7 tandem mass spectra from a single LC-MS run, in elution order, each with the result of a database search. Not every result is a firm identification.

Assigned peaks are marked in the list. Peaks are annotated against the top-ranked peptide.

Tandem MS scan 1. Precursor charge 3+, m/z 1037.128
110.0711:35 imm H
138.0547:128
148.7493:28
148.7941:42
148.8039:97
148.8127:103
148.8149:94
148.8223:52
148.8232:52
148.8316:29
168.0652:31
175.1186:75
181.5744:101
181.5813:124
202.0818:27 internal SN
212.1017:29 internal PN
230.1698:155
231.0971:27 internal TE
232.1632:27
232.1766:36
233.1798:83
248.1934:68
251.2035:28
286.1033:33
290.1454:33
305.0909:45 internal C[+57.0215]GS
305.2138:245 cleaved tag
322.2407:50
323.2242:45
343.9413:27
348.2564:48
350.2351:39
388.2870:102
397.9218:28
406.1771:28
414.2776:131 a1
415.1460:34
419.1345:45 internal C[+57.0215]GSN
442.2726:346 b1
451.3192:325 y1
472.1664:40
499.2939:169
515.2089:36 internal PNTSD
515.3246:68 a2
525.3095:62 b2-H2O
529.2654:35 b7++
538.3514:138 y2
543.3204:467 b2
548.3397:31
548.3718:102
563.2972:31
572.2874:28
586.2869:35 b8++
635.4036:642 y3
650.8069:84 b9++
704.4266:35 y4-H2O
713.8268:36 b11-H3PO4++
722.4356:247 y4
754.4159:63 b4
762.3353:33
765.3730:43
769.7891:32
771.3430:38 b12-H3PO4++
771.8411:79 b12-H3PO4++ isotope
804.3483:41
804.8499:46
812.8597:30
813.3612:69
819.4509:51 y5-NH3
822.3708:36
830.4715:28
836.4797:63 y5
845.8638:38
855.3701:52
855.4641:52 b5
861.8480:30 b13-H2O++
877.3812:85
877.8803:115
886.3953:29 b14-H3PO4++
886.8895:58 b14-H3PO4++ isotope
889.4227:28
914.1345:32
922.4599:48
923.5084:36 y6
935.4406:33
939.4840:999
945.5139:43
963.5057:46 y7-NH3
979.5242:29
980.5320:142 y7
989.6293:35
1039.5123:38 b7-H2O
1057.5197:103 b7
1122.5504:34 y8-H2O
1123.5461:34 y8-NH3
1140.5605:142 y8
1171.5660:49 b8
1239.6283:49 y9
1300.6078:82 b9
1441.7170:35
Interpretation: [+304.2071]-HTPNTSDNEGS[+79.9663]DTEVC[+57.0215]GSNSPSK[+304.2071] picked at isotope +1
Confidence: 0.98
Bond coverage: 16 of 22
Source protein: PDZ domain-containing protein 8 (Pdzd8, B9EJ80)
Neutral mass: 3108.362 Da (M+1 peak)
Order taken from the database: P3-N4, S6-D7, G10-E14

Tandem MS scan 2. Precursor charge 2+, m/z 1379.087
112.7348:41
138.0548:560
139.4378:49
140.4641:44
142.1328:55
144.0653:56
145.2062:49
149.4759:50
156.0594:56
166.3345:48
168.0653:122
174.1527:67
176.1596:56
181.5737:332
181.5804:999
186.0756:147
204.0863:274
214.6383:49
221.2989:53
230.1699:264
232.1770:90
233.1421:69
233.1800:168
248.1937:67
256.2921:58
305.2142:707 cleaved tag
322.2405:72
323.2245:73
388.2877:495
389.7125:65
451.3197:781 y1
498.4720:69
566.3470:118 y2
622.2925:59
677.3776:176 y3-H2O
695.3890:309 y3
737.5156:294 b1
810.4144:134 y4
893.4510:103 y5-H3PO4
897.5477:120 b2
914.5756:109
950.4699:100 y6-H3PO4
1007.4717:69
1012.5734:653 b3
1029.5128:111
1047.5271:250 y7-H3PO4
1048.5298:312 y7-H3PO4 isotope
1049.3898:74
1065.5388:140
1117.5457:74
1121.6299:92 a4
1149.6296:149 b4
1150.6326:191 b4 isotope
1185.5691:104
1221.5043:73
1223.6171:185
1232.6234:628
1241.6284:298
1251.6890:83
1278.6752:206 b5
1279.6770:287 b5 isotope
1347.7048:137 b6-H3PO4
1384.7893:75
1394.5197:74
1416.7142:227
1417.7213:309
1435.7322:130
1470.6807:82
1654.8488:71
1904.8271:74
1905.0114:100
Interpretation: [+304.2071]-K[+304.2071]C[+57.0215]DHES[+79.9663]S[+79.9663]PGT[+79.9663]DEDK[+304.2071]
Confidence: 0.99
Bond coverage: 9 of 13
Source protein: Peptidyl-prolyl cis-trans isomerase G (Ppig, A2AR02)
Neutral mass: 2756.159 Da
Order taken from the database: S6-T10

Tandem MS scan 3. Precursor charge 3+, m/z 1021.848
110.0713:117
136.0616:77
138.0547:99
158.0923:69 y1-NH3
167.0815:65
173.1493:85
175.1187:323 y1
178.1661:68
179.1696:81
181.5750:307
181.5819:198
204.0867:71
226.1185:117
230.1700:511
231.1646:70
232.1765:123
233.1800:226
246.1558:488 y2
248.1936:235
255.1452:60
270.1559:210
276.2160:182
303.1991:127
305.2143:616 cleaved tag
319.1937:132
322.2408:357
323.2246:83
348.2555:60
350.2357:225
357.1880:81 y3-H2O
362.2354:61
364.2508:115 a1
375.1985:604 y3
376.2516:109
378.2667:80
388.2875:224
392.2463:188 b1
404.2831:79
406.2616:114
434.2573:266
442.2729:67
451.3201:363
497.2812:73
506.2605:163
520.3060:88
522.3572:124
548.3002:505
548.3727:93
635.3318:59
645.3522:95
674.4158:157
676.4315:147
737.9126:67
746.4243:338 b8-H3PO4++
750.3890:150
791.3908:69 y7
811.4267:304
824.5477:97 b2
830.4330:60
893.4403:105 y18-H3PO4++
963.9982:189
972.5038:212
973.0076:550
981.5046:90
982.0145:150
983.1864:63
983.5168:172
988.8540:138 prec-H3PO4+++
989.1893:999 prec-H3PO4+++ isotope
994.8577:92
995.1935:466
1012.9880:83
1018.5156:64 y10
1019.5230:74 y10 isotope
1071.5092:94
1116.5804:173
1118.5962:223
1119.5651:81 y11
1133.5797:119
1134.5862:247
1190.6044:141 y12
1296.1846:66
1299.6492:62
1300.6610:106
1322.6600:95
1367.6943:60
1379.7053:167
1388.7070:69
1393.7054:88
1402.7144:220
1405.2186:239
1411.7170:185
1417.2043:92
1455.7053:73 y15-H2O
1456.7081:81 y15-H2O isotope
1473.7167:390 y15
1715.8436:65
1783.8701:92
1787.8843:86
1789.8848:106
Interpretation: [+304.2071]-SK[+304.2071]PEESRS[+79.9663]PGEATAGVSTLDEAR picked at isotope +1
Confidence: 0.95
Bond coverage: 10 of 22
Source protein: Lysine-specific demethylase 4B (Kdm4b, Q91VY5)
Neutral mass: 3062.522 Da (M+1 peak)
Order taken from the database: P3-S8, P9-E11, A14-V16, S17-D20

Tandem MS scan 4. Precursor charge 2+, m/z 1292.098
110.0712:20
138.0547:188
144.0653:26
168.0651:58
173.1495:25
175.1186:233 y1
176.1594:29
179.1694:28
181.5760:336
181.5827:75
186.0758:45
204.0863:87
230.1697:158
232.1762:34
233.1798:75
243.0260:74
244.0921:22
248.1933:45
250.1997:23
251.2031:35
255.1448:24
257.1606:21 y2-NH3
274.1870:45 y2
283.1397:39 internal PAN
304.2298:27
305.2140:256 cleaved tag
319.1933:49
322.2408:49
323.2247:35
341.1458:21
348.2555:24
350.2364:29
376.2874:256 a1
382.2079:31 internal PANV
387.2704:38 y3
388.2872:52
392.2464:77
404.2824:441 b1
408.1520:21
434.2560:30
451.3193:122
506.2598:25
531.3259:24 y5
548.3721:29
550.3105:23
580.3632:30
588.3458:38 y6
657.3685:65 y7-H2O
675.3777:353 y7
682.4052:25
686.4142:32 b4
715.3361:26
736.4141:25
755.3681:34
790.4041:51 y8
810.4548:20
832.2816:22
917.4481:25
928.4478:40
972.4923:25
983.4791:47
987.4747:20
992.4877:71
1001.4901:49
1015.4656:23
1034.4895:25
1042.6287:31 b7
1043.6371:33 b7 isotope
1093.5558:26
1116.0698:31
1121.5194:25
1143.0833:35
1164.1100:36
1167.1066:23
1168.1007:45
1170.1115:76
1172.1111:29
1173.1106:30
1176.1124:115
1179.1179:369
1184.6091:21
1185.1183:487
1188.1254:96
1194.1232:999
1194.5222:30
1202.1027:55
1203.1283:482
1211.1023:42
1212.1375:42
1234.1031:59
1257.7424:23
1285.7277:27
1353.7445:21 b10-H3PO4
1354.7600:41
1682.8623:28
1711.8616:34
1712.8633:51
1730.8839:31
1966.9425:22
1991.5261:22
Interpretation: [+304.2071]-VPANVTRQNS[+79.9663]SSS[+79.9663]DSGGSIVR picked at isotope +1
Confidence: 0.25
Next best: [+304.2071]-VPANVTRQNS[+79.9663]SS[+79.9663]SDSGGSIVR picked at isotope +1 - 0.15; [+304.2071]-VPANVTRQNS[+79.9663]S[+79.9663]SSDSGGSIVR picked at isotope +1 - 0.15; [+304.2071]-VPANVTRQNSS[+79.9663]SS[+79.9663]DSGGSIVR picked at isotope +1 - 0.15
Neutral mass: 2582.181 Da (M+1 peak)

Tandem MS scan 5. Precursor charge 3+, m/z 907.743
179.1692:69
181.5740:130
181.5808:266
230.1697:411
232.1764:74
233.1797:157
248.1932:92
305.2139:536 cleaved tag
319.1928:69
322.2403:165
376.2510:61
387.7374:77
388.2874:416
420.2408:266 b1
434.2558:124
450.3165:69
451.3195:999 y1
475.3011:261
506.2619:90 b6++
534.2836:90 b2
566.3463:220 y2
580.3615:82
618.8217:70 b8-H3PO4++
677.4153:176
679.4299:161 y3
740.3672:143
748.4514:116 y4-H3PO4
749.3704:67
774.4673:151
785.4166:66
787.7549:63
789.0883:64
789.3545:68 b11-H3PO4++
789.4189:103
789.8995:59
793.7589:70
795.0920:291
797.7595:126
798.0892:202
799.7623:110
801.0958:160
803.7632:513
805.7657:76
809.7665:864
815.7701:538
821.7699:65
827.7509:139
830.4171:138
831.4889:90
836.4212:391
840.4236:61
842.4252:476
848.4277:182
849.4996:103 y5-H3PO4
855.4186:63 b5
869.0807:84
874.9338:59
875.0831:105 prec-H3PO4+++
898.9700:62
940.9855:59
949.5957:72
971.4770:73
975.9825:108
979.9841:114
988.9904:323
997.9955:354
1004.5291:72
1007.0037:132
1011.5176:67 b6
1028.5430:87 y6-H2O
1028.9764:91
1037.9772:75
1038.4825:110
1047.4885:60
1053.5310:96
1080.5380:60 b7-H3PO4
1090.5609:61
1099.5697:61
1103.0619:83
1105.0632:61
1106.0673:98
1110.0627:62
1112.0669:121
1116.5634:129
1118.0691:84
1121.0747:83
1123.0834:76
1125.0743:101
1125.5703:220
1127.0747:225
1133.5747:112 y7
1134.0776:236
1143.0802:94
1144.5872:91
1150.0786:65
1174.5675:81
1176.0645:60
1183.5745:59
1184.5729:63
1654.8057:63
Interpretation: [+304.2071]-DNSFSRS[+79.9663]RS[+79.9663]SSVTS[+79.9663]IDK[+304.2071]
Confidence: 0.30
Next best: [+304.2071]-DNSFSRS[+79.9663]RSS[+79.9663]SVTS[+79.9663]IDK[+304.2071] - 0.30; [+304.2071]-DNSFSRS[+79.9663]RSSS[+79.9663]VTS[+79.9663]IDK[+304.2071] - 0.20
Neutral mass: 2720.207 Da

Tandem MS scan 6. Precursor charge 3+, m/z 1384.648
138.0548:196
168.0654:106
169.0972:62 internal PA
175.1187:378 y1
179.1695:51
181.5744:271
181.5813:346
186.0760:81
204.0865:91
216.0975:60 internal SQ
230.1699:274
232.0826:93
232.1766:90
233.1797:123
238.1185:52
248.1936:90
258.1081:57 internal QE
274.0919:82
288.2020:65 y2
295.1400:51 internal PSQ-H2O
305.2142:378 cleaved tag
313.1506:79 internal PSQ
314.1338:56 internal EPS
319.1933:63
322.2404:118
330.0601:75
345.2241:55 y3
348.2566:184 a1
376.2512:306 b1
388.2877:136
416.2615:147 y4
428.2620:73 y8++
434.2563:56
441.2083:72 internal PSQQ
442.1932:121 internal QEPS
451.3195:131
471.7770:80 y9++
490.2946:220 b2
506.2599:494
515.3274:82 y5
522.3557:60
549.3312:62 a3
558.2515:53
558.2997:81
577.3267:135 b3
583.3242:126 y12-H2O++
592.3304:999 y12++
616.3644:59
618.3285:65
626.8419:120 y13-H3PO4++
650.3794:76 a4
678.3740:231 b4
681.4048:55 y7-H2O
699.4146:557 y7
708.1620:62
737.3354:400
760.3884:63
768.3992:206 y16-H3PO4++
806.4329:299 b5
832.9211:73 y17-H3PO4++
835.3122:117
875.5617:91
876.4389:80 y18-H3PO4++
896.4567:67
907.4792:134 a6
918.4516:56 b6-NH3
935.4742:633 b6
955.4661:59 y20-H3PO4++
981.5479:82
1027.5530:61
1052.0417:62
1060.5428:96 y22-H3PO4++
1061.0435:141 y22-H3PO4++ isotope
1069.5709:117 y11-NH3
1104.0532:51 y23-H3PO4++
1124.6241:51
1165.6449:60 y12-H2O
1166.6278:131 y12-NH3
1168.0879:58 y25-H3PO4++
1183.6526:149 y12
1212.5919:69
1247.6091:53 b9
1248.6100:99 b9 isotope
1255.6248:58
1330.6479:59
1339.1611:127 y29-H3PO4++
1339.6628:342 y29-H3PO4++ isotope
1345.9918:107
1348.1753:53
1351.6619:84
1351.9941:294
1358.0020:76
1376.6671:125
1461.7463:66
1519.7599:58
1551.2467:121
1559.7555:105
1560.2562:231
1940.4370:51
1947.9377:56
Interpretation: [+304.2071]-ANSTQEPSQQPASSGASPLSASEGPES[+79.9663]PGSSRPSVAGLR picked at isotope +2
Confidence: 0.90
Bond coverage: 16 of 38
Source protein: PDZ and LIM domain protein 5 (Pdlim5, Q8CI51)
Neutral mass: 4150.922 Da (M+2 peak)
Order taken from the database: P7-Q9, Q10-S27, P28-S30, P33-S34

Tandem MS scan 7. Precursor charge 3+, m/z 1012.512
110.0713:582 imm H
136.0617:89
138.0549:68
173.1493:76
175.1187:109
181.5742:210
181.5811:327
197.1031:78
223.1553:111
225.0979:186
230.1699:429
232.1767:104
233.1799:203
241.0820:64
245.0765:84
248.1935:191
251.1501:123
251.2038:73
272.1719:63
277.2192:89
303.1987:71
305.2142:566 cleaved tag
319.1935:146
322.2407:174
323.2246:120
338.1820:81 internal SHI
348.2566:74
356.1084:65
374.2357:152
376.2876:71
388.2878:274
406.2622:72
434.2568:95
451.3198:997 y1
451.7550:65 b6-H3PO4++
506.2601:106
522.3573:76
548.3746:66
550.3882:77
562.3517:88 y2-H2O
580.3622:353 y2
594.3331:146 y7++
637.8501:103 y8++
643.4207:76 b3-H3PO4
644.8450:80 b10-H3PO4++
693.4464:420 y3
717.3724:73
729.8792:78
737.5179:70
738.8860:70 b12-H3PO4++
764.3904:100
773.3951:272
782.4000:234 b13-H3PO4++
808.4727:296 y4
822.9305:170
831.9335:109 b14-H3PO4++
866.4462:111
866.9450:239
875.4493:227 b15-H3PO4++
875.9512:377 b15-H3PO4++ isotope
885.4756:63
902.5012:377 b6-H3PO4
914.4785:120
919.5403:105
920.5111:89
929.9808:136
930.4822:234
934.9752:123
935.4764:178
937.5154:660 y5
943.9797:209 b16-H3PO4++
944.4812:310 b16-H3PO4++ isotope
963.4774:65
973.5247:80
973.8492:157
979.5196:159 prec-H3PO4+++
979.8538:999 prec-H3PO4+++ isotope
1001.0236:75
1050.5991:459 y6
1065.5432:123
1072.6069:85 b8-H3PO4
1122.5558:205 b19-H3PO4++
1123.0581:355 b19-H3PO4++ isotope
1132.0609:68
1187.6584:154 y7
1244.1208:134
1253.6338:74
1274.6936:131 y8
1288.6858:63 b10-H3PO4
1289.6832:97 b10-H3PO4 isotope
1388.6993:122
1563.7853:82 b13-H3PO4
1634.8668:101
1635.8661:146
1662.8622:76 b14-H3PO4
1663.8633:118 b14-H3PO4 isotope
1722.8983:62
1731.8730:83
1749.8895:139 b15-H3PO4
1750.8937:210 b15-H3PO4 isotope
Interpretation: [+304.2071]-S[+79.9663]LRGSDAVSETSSVSHIEDLEK[+304.2071] picked at isotope +1
Confidence: 0.90
Next best: [+304.2071]-SLRGS[+79.9663]DAVSETSSVSHIEDLEK[+304.2071] picked at isotope +1 - 0.05
Bond coverage: 8 of 21
Source protein: Pyridoxal-dependent decarboxylase domain-containing protein 1 (Pdxdc1, Q99K01)
Neutral mass: 3034.514 Da (M+1 peak)
Order taken from the database: S1-V14

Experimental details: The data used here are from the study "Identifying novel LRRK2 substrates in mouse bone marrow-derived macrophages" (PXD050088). Sample source (organism): Mus musculus. Sample conditions: material: bone marrow-derived macrophages. Protein digestion was performed with trypsin. Setup: Orbitrap Eclipse, HCD.